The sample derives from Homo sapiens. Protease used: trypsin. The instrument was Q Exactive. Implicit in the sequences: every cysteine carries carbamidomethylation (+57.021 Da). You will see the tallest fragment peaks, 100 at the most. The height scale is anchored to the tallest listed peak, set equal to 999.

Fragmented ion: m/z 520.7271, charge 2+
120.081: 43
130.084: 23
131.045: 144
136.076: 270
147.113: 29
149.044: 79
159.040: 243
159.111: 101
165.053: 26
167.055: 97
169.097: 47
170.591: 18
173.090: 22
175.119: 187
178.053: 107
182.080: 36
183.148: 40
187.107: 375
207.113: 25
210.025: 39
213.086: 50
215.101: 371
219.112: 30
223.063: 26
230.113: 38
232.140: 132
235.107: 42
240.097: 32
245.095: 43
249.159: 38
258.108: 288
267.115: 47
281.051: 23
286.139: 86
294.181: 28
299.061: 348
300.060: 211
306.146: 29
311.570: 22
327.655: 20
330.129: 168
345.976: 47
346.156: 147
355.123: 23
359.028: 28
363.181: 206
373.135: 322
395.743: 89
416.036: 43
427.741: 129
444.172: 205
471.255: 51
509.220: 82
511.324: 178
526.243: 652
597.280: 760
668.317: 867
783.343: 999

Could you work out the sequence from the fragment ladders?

With m/z 520.7271 and charge 2+, the precursor has a neutral mass of 1039.440 Da.

Series: y; read from: C-terminus; start: water plus a proton (19.018):
y1 175.119: +156.101 = R
y2 232.140: +57.021 = G
y3 363.181: +131.041 = M
y4 526.243: +163.062 = Y
y5 597.280: +71.037 = A
y6 668.317: +71.037 = A
y7 783.343: +115.026 = D
From the last y ion to the whole peptide (MH+): 257.10 = maybe A + W, or E + Q; order not shown

b ions in order from the N-terminus, measured from a proton (1.007):
b1 159.040: +158.033 = D with the terminal +43.01
b2 258.108: +99.068 = V
b3 373.135: +115.027 = D
b4 444.172: +71.037 = A

The matched sequence, (+43.01)-DVDAAYMGR, has a theoretical mass of 1039.439 Da.

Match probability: 90%
Fragment assignments:
175.12  y1+
232.14  y2+
363.18  y3+
526.24  y4+
597.28  y5+
668.32  y6+
783.34  y7+
159.04  b1+
258.11  b2+
373.14  b3+
444.17  b4+
346.16  y3-NH3+
509.22  y4-NH3+
240.10  b2-H2O+
355.12  b3-H2O+
131.05  a1+
230.11  a2+
187.11  internal VD-CO
207.11  internal AY-CO
215.10  internal VD
235.11  internal AY
286.14  internal VDA
306.15  internal AAY
136.08  imm(Y)